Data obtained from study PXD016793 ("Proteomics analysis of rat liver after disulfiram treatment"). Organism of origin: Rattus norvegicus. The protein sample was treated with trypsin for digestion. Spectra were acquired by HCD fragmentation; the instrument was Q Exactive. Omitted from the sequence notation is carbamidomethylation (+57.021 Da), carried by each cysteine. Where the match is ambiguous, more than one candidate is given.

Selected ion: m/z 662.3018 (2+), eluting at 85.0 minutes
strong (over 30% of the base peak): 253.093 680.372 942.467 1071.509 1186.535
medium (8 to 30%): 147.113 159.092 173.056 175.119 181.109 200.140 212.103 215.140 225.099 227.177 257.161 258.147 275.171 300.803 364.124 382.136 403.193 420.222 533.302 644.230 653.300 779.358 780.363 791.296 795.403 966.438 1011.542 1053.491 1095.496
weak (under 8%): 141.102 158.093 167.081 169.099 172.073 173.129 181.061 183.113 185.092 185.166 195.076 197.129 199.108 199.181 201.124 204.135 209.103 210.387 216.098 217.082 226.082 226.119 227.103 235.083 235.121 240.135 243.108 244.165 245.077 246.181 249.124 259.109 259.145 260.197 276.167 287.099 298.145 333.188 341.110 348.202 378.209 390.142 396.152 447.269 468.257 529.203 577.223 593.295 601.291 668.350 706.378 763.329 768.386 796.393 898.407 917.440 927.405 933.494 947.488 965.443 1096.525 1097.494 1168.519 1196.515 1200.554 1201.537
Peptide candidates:
#1 HDEFDFISGTR, probability 99%
Calculated mass: 1322.5891 Da | Precursor mass error: -0.1 ppm | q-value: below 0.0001 | Observed mass: 1322.589 Da
Explained peaks: 158.093 -> y1-NH3, 173.129 -> int(IS-CO), 175.119 -> y1, 183.113 -> int(IS-H2O), 201.124 -> int(IS), 217.082 -> int(DE-CO), 225.099 -> a2, 235.083 -> b2-H2O, 240.135 -> int(ISG-H2O), 245.077 -> int(DE), 253.093 -> b2, 258.147 -> int(ISG), 276.167 -> y2, 333.188 -> y3, 364.124 -> b3-H2O, 382.136 -> b3, 396.152 -> b6²⁺, 403.193 -> y4-NH3, 420.222 -> y4, 529.203 -> b4, 533.302 -> y5, 644.230 -> b5, 653.300 -> precursor-H2O²⁺, 680.372 -> y6, 791.296 -> b6, 795.403 -> y7, 942.467 -> y8, 1053.491 -> y9-H2O, 1071.509 -> y9, 1168.519 -> y10-H2O, 1186.535 -> y10